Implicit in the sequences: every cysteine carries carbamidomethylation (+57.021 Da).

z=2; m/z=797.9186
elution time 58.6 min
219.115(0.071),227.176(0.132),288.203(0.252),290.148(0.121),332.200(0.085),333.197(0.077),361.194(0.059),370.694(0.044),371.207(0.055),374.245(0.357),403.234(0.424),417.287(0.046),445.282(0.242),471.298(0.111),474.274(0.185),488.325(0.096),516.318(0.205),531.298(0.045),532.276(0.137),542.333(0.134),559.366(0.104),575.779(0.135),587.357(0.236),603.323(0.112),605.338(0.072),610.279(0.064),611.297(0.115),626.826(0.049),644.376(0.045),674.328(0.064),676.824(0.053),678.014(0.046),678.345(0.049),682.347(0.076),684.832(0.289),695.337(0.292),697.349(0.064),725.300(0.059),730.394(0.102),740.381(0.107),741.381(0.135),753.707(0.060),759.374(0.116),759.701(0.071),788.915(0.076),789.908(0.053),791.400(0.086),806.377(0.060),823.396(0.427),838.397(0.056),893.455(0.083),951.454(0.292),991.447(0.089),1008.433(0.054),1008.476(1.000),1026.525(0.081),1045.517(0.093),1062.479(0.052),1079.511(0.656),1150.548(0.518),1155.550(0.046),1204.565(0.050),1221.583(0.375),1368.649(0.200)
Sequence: LIFAAAGQRFEDTR (prob. 50%); else LLFAAAGQRFEDTR (prob. 50%)
I/L variants: identical fragment masses.
Neutral mass: 1593.823 Da
Ion assignments (top candidate):
823.396: y6
951.454: y7
1008.476: y8
1079.511: y9
1150.548: y10
575.779: y10(2+)
1221.583: y11
611.297: y11(2+)
1368.649: y12
684.832: y12(2+)
741.381: y13(2+)
227.176: b2
374.245: b3
445.282: b4
516.318: b5
587.357: b6
644.376: b7
806.377: y6-17
991.447: y8-17
1062.479: y9-17
1204.565: y11-17
788.915: prec-18(2+)
290.148: int FAA

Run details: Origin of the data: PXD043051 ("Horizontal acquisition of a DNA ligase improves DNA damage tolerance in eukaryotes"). Sample organism: Adineta vaga. Sample conditions: material: whole animal soluble protein extract. The protease here was trypsin. Acquired on timsTOF Pro.